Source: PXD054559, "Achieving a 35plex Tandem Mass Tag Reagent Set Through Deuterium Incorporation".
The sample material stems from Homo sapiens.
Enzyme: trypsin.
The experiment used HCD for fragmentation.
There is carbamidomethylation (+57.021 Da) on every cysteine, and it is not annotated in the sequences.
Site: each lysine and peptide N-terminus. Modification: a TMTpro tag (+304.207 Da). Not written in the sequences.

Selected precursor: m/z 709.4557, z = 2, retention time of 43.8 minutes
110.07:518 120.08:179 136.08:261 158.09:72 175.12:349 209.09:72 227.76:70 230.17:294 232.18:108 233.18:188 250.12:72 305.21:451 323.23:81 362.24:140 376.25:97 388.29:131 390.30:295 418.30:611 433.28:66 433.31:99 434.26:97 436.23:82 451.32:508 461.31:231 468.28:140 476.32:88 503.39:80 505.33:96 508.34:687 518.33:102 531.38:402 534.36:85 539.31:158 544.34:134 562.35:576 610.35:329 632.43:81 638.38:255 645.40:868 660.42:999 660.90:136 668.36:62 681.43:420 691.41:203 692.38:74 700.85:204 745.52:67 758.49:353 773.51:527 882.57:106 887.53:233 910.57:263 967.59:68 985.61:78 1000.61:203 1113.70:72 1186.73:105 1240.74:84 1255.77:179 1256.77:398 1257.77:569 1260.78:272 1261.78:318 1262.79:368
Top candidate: LIEIHGK
Assignment confidence: 0.99
Calculated monoisotopic mass: 1416.8950 Da | Precursor error: +1.3 ppm | Measured neutral mass: 1416.897 Da
Annotated peaks: b3 at 660.42; y3 at 645.40; y2 at 508.34; b1 at 418.30; b4 at 773.51; immonium H at 110.07; y1 at 451.32; intact tag at 305.21; b2 at 531.38; y4 at 758.49; a1 at 390.30; b5 at 910.57; y5 at 887.53; y6 at 1000.61; a5 at 882.57; y1-H2O at 433.31; a3 at 632.43; a2 at 503.39; b6 at 967.59; a4 at 745.52